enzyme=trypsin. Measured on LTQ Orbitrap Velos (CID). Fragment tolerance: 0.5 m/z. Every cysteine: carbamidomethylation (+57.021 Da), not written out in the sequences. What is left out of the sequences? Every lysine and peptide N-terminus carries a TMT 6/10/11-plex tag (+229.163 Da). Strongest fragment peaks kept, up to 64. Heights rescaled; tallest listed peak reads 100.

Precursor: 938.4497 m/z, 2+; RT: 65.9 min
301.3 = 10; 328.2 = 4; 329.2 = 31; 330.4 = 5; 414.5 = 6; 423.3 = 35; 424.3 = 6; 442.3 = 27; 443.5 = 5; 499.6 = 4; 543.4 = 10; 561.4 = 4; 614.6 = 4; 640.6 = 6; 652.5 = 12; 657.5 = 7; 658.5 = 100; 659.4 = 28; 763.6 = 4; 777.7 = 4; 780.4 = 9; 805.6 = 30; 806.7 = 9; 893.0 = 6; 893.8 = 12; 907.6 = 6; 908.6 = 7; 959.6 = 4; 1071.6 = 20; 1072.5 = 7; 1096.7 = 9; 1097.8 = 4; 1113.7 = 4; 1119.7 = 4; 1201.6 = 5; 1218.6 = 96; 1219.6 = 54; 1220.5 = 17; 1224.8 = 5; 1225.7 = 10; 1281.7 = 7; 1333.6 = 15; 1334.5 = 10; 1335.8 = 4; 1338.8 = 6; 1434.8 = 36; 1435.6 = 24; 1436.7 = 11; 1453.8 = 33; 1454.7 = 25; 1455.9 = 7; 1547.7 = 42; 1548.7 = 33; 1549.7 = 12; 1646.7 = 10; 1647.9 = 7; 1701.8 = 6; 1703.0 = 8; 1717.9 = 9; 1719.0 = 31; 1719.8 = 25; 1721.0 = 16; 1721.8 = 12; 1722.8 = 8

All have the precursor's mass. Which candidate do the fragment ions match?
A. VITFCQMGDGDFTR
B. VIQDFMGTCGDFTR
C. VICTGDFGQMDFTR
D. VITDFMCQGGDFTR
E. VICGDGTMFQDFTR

Best fit: D

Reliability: 0.99
Fragment assignments: 423.3 is y3+ | 652.5 is y6+ | 780.4 is y7+ | 1071.6 is y9+ | 1218.6 is y10+ | 1333.6 is y11+ | 1434.8 is y12+ | 1547.7 is y13+ | 329.2 is b1+ | 442.3 is b2+ | 543.4 is b3+ | 658.5 is b4+ | 805.6 is b5+ | 1096.7 is b7+ | 1224.8 is b8+ | 1281.7 is b9+ | 1338.8 is b10+ | 1453.8 is b11+ | 1701.8 is b13+ | 1201.6 is y10-NH3+ | 640.6 is b4-H2O+ | 301.3 is a1+ | 414.5 is a2+ | 777.7 is a5+ | 908.6 is a6+ | 443.5 is b2+ 13C | 659.4 is b4+ 13C | 806.7 is b5+ 13C | 1072.5 is y9+ 13C | 1097.8 is b7+ 13C | 1219.6 is y10+ 13C | 1334.5 is y11+ 13C | 1435.6 is y12+ 13C | 1454.7 is b11+ 13C | 1548.7 is y13+ 13C